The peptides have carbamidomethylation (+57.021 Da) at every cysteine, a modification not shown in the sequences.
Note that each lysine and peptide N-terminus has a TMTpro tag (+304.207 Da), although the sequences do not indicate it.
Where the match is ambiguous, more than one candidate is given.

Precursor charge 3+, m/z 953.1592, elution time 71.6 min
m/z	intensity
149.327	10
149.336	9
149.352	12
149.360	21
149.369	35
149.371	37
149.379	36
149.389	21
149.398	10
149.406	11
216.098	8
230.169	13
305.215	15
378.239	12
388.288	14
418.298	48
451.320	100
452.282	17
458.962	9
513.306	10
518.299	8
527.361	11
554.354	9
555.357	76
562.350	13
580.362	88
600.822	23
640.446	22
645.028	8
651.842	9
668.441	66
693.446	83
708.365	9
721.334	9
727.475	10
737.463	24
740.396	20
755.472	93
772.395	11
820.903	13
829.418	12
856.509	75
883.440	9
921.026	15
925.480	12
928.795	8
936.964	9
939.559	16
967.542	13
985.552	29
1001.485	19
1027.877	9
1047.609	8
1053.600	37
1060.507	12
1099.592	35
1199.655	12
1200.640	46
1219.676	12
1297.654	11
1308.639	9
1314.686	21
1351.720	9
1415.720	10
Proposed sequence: LHISPSNM[Oxidation]TNQNTNEYLEK - 99%
Modifications: oxidation on M8
Calculated mass: 2856.4573 Da
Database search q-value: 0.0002
Source protein: Histone deacetylase 1 (HDAC1, Q13547)
Order taken from the database: P5-S6, T9-N10
Assigned peaks:
149.327	10	none
149.336	9	none
149.352	12	none
149.360	21	none
149.369	35	none
149.371	37	none
149.379	36	none
149.389	21	none
149.398	10	none
149.406	11	none
216.098	8	internal-TN
230.169	13	none
305.215	15	intact tag
378.239	12	b4 2+
388.288	14	none
418.298	48	b1
451.320	100	y1
452.282	17	none
458.962	9	none
513.306	10	none
518.299	8	b7-H2O 2+
527.361	11	a2
554.354	9	none
555.357	76	b2
562.350	13	y2-H2O
580.362	88	y2
600.822	23	b8 2+
640.446	22	a3
645.028	8	none
651.842	9	none
668.441	66	b3
693.446	83	y3
708.365	9	b10 2+
721.334	9	none
727.475	10	a4
737.463	24	b4-H2O
740.396	20	none
755.472	93	b4
772.395	11	b11 2+
820.903	13	b12-NH3 2+
829.418	12	b12 2+
856.509	75	y4
883.440	9	none
921.026	15	none
925.480	12	none
928.795	8	none
936.964	9	b14 2+
939.559	16	b6
967.542	13	y5-H2O
985.552	29	y5
1001.485	19	b15 2+
1027.877	9	none
1047.609	8	none
1053.600	37	b7
1060.507	12	none
1099.592	35	y6
1199.655	12	none
1200.640	46	b8
1219.676	12	none
1297.654	11	y8-NH3
1308.639	9	none
1314.686	21	y8
1351.720	9	b10-CH4SO
1415.720	10	b10

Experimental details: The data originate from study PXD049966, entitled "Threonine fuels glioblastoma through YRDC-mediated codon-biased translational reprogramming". Material from Homo sapiens was analysed. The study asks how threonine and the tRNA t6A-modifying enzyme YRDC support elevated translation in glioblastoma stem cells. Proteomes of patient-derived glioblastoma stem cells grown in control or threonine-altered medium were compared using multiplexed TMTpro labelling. Recorded for this sample: strain: GSC456; material: glioblastoma stem cells; health: glioblastoma; fraction: 04. Digestion enzyme: trypsin. Instrument and fragmentation method: Orbitrap Fusion Lumos, HCD.